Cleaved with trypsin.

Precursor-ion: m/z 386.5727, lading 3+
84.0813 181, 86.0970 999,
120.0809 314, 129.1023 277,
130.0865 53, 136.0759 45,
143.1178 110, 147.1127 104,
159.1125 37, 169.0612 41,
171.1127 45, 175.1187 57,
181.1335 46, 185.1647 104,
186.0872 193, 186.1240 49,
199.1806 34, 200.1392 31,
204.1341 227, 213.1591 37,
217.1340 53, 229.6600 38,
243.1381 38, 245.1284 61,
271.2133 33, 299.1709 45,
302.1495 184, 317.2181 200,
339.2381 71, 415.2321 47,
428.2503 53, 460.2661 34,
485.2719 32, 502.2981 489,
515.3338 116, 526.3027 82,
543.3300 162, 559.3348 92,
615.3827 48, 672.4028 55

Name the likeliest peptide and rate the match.
KIPFGIGQIGK - 99%

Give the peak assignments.
y1 147.1127 | y2 204.1341 | y3 317.2181 | y3²⁺ 159.1125 | y5 502.2981 | y6 615.3827 | y7 672.4028 | b3 339.2381 | b5 543.3300 | y1-H2O 129.1023 | y1-NH3 130.0865 | y2-H2O 186.1240 | y4-NH3 428.2503 | y5-NH3 485.2719 | y5-NH3²⁺ 243.1381 | b5-NH3 526.3027 | a5 515.3338 | internal GI-CO 143.1178 | internal GI 171.1127 | internal GQ 186.0872 | internal PF-CO 217.1340 | internal PF 245.1284 | internal IGQ 299.1709 | internal PFG 302.1495 | internal IPFG 415.2321 | immonium K-NH3 84.0813 | immonium L/I 86.0970 | immonium F 120.0809

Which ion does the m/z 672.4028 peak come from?
m/z 672.4028 represents y7, namely the last 7 residues (GIGQIGK), charge 1+.